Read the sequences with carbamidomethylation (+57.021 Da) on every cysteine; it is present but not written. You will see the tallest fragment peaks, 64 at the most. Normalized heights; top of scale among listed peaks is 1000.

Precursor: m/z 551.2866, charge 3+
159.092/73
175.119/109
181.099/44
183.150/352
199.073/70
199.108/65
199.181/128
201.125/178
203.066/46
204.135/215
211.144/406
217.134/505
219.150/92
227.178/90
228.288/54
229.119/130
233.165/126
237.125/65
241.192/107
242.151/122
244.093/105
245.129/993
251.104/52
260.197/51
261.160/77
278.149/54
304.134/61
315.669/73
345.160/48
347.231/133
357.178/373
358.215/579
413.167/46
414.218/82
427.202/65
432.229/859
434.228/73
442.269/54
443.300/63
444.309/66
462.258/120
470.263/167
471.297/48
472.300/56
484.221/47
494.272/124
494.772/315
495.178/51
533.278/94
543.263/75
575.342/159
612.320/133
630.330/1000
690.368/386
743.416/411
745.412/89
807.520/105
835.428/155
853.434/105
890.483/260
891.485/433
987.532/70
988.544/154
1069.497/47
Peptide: IQDLIDTYDIDSLK, 0.99
PTMs: none; Monoisotopic mass: 1650.8352 Da; Neutral mass: 1650.838 Da; Residues whose order the peaks leave open: I1-Q2, I5-T7, L13-K14
Fragment matches:
- 242.151: b2
- 260.197: y2
- 347.231: y3
- 357.178: b3
- 442.269: a4
- 462.258: y4
- 470.263: b4
- 575.342: y5
- 690.368: y6
- 835.428: y7-H2O
- 853.434: y7
Apparently also in the isolation window: LPFLPTPMGK (2+), giving y2 204.135, b2 211.144, b3 358.215, y4 432.229, b4 471.297, y5 533.278, y6 630.330, y7 743.416, y8 890.483, y9 987.532

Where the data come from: The sample is from Bombyx mori. Sample details: material: whole animal; time: pupa, day 3 post-pupation; stage: pupa. The proteins had been digested by trypsin. Fragmentation: HCD; instrument: Orbitrap Exploris 480.